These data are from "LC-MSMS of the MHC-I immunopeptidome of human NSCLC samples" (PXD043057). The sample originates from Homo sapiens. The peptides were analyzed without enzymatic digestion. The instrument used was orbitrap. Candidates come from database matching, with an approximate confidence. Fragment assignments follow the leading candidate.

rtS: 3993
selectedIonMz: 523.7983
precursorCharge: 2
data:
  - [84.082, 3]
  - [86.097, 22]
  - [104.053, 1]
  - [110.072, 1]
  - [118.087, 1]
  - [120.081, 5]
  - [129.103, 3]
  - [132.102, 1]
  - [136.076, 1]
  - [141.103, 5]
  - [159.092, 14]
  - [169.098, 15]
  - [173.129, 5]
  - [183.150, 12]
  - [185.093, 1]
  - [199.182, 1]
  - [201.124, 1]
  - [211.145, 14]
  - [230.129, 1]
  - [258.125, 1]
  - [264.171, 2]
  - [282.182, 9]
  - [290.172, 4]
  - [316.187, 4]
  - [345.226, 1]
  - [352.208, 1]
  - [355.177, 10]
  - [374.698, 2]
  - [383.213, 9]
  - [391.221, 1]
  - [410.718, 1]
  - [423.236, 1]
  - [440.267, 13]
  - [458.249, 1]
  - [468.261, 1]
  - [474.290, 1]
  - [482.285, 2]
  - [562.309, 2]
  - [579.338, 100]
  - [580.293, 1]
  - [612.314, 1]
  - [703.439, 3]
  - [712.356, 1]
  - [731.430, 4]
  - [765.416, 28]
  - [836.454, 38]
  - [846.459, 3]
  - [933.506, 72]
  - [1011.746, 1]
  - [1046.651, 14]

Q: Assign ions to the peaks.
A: y5 579.338 | y8 933.506 | y7 836.454 | y6 765.416 | imm(L/I) 86.097 | internal PA 169.098 | imm(W) 159.092 | b2 211.145 | a4 440.267 | a2 183.150 | internal PAW 355.177 | b3 282.182 | y6²⁺ 383.213 | internal PA-CO 141.103 | y5²⁺ 290.172 | y6-NH3²⁺ 374.698 | b3-H2O 264.171 | y4 482.285 | y5-NH3 562.309 | b8²⁺ 458.249 | b4 468.261 | y1 132.102 | internal PHR 391.221 | y3 345.226 | internal AW 258.125 | imm(H) 110.072 | internal AW-CO 230.129

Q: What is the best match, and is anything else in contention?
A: LPAWPHRGL (99%)